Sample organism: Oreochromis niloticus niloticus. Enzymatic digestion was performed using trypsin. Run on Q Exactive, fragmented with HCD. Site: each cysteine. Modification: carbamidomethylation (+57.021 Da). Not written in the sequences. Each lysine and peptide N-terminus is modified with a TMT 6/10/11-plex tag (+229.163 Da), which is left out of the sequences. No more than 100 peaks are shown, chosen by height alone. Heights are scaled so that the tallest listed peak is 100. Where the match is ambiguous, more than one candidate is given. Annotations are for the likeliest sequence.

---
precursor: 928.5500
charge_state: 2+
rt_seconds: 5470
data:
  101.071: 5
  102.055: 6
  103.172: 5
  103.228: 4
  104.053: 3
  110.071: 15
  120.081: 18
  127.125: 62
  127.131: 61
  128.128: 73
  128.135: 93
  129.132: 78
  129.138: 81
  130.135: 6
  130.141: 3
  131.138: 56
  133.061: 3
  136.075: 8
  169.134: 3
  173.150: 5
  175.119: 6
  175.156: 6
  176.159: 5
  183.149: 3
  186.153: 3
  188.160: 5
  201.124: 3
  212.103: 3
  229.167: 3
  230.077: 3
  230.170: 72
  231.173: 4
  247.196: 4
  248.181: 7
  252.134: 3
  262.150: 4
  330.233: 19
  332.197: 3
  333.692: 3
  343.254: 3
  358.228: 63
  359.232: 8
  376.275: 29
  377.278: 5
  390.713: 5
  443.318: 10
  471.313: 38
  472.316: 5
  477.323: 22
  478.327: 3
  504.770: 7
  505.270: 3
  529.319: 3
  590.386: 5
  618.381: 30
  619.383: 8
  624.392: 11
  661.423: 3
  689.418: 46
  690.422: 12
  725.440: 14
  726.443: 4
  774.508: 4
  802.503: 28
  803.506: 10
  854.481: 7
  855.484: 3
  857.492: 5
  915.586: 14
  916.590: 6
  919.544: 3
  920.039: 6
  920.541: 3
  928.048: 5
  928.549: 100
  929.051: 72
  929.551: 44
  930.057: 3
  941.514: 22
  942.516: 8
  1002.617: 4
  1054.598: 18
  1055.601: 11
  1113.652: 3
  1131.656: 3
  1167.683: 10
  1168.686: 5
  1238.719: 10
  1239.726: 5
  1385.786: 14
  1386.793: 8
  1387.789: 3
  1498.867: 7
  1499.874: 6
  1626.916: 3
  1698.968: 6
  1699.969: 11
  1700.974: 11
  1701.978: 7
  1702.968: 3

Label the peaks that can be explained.
y_1 at 376.275, y_2 at 477.323, y_3 at 624.392, y_4 at 725.440, y_5 at 854.481, y_6 at 941.514, y_7 at 1054.598, y_8 at 1167.683, y_9 at 1238.719, y_10 at 1385.786, y_11 at 1498.867, b_1 at 358.228, b_2 at 471.313, b_3 at 618.381, b_4 at 689.418, b_5 at 802.503, b_6 at 915.586, b_7 at 1002.617, b_8 at 1131.656, b_8-H2O at 1113.652, a_1 at 330.233, a_2 at 443.318, a_3 at 590.386, a_4 at 661.423, a_5 at 774.508, parent-H2O++ at 919.544, parent-NH3++ at 920.039, parent++ at 928.549, internal-LS at 201.124, internal-IFA at 332.197, Imm-Q at 101.071, Imm-E at 102.055, Imm-F at 120.081, intact tag at 230.170, reporter at 127.125, reporter at 127.131, reporter at 128.128, reporter at 128.135, reporter at 129.132, reporter at 129.138, reporter at 130.135, reporter at 130.141, reporter at 131.138, intact tag M+1 at 231.173, b_1 M+1 at 359.232, y_1 M+1 at 377.278, b_2 M+1 at 472.316, y_2 M+1 at 478.327, b_3 M+1 at 619.383, b_4 M+1 at 690.422, y_4 M+1 at 726.443, b_5 M+1 at 803.506, y_5 M+1 at 855.484, b_6 M+1 at 916.590, parent-NH3++ M+1 at 920.541, parent++ M+1 at 929.051, parent++ M+2 at 929.551, parent++ M+3 at 930.057, y_6 M+1 at 942.516, y_7 M+1 at 1055.601, y_8 M+1 at 1168.686, y_9 M+1 at 1239.726, y_10 M+1 at 1386.793, y_10 M+2 at 1387.789, y_11 M+1 at 1499.874

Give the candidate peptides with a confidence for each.
1. QIFAILSETFTK: high

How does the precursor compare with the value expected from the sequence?
Using the theoretical m/z of 928.5503, one obtains an error of -0.3 ppm.

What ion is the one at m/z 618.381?
The m/z 618.381 peak is b_3, meaning the first 3 residues (QIF), charge 1+.

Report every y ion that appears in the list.
y1, y2, y3, y4, y5, y6, y7, y8, y9, y10 and y11.